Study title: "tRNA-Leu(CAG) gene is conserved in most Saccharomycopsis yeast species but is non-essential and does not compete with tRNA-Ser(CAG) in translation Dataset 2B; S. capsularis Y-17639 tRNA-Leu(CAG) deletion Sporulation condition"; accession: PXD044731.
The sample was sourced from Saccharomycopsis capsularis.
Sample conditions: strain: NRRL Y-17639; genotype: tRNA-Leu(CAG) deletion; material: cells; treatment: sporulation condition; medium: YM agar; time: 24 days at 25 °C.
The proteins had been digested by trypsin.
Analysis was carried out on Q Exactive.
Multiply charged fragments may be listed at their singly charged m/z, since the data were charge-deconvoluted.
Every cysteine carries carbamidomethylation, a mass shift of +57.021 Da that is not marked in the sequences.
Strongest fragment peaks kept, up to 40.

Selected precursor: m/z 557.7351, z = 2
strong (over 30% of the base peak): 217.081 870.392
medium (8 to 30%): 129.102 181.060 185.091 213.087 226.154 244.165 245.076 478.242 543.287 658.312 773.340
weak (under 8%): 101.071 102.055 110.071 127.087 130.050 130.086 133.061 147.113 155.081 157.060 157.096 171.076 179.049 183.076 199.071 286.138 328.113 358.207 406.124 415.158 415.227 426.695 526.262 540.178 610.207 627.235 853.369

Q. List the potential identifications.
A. DEPDDQGNPK, high

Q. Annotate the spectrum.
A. 147.113: y1 | 244.165: y2 | 358.207: y3 | 415.227: y4 | 543.287: y5 | 658.312: y6 | 773.340: y7 | 870.392: y8 | 245.076: b2 | 129.102: y1-H2O | 130.086: y1-NH3 | 226.154: y2-H2O | 526.262: y5-NH3 | 853.369: y8-NH3 | 426.695: y8-H2O 2+ | 217.081: a2 | 185.091: internal PD-CO | 213.087: internal PD | 328.113: internal PDD | 415.158: internal DQGN | 627.235: internal PDDQGN | 101.071: Imm-Q | 102.055: Imm-E

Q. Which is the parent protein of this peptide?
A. quinol--cytochrome-c reductase (DASC09_011770, A0AAV5QGE0, Saccharomycopsis crataegensis), residues 131 to 140.

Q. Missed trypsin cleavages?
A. No missed cleavages.

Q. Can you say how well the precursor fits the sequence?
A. From the calculated m/z, 557.7360, an error of -1.6 ppm follows.

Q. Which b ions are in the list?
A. b2.